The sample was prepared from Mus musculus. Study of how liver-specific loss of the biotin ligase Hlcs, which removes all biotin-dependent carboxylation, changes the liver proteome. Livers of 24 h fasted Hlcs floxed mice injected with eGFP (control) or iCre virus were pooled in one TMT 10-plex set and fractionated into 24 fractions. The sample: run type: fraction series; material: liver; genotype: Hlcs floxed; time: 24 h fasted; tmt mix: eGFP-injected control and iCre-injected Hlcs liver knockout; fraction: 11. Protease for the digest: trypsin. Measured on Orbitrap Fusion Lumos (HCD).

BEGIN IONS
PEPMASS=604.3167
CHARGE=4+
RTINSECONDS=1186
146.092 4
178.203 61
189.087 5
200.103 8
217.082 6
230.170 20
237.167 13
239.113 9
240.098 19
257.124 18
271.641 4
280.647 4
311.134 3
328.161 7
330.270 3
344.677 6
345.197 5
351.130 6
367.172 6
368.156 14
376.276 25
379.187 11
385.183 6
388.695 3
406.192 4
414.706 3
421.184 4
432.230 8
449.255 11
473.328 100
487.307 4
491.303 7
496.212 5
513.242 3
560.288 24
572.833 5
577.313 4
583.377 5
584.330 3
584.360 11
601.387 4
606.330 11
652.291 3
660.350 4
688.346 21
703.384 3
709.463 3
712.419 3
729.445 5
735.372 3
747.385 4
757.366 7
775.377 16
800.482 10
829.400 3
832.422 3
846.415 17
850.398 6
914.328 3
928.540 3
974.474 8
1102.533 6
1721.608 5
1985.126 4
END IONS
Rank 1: [TMT6plex]-DSQQSAQQQQQQAQQPK[TMT6plex] 0.99
Modifications: a TMT 6/10/11-plex tag on the N-terminus and a TMT 6/10/11-plex tag on K17
Formula: C93[13C]8H166N30[15N]2O36
Calculated mass: 2413.2352 Da
Precursor error: +1.0 ppm
Intensity explained: 58%
Bonds covered: 14 of 16
Protein: Cyclin-K (Ccnk, O88874)
Location: 306-322
Taxon: Mus musculus
Precursor neutral mass: 2413.238 Da
Peaks accounted for:
y2 473.328
y1 376.276
b3 560.288
b4 688.346
cleaved tag 230.170
internal-QQ 257.124
b6 846.415
b5 775.377
y2++ 237.167
y3-NH3 584.360
y5 800.482
internal-AQ 200.103
b7 974.474
b2 432.230
b5-H2O 757.366
internal-AQQ 328.161
b8 1102.533
internal-QQQ 385.183
y3-H2O 583.377
y4 729.445
b1 345.197
a4 660.350
a5 747.385
y3 601.387
y4-NH3 712.419
y6 928.540
internal-QQQQ 513.242